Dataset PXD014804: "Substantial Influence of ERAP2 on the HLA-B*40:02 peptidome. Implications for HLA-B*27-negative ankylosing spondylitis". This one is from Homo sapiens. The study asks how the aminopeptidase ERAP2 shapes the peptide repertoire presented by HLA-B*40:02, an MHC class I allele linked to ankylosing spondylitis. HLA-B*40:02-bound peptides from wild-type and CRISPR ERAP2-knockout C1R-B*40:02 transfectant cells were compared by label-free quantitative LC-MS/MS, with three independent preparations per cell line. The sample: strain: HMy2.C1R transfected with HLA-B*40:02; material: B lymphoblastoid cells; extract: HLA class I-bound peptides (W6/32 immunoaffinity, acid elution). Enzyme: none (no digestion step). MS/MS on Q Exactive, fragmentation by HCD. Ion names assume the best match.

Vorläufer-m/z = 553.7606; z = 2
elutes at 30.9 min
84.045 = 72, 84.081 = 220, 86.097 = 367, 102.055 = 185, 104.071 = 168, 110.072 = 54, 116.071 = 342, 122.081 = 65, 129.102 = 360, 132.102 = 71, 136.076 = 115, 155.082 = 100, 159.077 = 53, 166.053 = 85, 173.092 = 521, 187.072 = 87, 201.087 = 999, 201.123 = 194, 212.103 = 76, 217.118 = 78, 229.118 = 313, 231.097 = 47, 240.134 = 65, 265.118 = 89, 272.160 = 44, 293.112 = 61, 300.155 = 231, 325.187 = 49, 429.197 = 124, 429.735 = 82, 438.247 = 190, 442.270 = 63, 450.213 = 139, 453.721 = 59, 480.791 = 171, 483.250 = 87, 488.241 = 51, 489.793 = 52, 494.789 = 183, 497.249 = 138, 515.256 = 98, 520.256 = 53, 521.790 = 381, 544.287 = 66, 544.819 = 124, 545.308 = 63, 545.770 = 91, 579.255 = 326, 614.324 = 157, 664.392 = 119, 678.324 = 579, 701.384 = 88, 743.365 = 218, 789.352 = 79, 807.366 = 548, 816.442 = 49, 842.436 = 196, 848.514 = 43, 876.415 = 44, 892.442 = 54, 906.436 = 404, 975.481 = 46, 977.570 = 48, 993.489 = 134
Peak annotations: 201.087 = b2, 678.324 = y6, 807.366 = y7, 173.092 = a2, 906.436 = y8, 579.255 = y5, 300.155 = b3, 743.365 = y7-CH4SO, 842.436 = y8-CH4SO, 102.055 = imm E, 614.324 = y6-CH4SO, 450.213 = y4, 429.197 = b4, 515.256 = y5-CH4SO, 789.352 = y7-H2O, 84.045 = imm E-H2O, 453.721 = y8^2, 272.160 = a3
Proposed peptide: AEVEVERM(+15.99)GA (near certain)
Mods: oxidation on M8; Precursor mass error: -0.7 ppm; Cleavages seen: 5 of 9; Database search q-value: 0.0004; Observed mass: 1105.507 Da; Residues whose order the peaks leave open: A1-E2, R7-A10